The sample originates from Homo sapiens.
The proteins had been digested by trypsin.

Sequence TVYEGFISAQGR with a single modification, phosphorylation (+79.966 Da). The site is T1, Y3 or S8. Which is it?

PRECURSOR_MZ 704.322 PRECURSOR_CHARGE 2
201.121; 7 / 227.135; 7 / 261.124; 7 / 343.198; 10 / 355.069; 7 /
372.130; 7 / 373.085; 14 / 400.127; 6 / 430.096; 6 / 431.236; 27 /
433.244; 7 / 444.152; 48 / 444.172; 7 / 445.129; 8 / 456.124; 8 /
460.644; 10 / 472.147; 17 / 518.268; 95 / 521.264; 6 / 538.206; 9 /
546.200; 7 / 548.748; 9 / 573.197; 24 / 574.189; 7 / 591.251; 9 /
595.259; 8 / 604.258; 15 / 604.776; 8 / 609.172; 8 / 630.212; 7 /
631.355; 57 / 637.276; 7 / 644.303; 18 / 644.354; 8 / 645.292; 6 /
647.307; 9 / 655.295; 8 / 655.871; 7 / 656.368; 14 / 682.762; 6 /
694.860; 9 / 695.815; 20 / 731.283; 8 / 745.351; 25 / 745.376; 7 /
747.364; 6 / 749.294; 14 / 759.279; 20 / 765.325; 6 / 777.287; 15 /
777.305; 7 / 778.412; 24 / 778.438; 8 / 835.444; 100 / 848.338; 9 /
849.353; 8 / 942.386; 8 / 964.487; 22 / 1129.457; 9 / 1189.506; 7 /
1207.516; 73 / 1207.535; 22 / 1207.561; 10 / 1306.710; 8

Placement on Y3 fits b(2) at 201.121, y(10)^2 at 604.258 and y(10) at 1207.516; placement on T1 does not. It is Y3, and not S8, that fits y(5) at 518.268, y(6) at 631.355 and y(8) at 835.444. The site turns out to be Y3: TVY[Phospho]EGFISAQGR.

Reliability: very high
Matched peaks: y(8) (835.444); y(5) (518.268); y(10) (1207.516); y(6) (631.355); b(3) (444.152); y(4) (431.236); b(4) (573.197); y(7) (778.412); y(9) (964.487); b(6)-H2O (759.279); int VY[Phospho]E (472.147); y(10)^2 (604.258); b(6) (777.287); a(6) (749.294); y(10)-H2O^2 (595.259); b(5) (630.212); y(10)-H2O (1189.506); b(2) (201.121)